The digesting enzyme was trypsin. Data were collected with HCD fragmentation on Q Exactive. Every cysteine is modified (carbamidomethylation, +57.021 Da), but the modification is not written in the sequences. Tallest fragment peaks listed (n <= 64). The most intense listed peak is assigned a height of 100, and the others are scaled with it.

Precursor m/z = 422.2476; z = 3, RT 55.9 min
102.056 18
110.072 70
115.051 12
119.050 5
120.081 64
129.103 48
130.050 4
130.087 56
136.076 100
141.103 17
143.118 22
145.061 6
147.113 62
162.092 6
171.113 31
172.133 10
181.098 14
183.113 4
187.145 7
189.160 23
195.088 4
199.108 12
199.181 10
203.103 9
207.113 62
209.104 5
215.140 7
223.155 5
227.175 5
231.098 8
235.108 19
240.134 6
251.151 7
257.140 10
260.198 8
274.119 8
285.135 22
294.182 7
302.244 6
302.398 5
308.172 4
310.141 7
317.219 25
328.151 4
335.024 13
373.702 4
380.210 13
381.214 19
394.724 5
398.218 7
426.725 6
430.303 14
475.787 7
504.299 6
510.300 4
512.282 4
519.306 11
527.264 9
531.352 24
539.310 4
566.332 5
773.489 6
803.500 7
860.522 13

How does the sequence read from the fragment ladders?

Precursor at m/z 422.2476 and 3+, hence neutral mass 1263.721 Da.

y ladder from the C-terminus, baseline water + proton = 19.018:
y1 147.113: +128.095 = K
y2 260.198: +113.085 = L/I
y3 317.219: +57.021 = G
y4 430.303: +113.084 = L/I
y5 531.352: +101.049 = T
y ion 773.489: +242.137 = maybe E + L/I, or K + N; order not shown
y ion 860.522: +87.033 = S
End of the y ladder to MH+: 404.21 = residues not identified by this step

These singly charged ions give only part of the sequence: [404.21]S[242.137]TLGLK. L is written for L/I.

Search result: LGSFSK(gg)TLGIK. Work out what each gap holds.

404.21 Da is LGSF, whose residues add up to 404.206.
242.137 Da is K(gg), whose residues add up to 242.138.
Calculated mass 1263.719 Da; observed 1263.721 Da.

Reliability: firm, 99%
Assigned peaks:
imm(F): 120.081
y(1): 147.113
y(1)-NH3: 130.087
y(1)-H2O: 129.103
b(2): 171.113
y(3): 317.219
y(5): 531.352
a(2): 143.118
y(4): 430.303
y(7): 860.522
y(2): 260.198
y(6): 773.489
y(8)^2: 504.299
b(3)-H2O: 240.134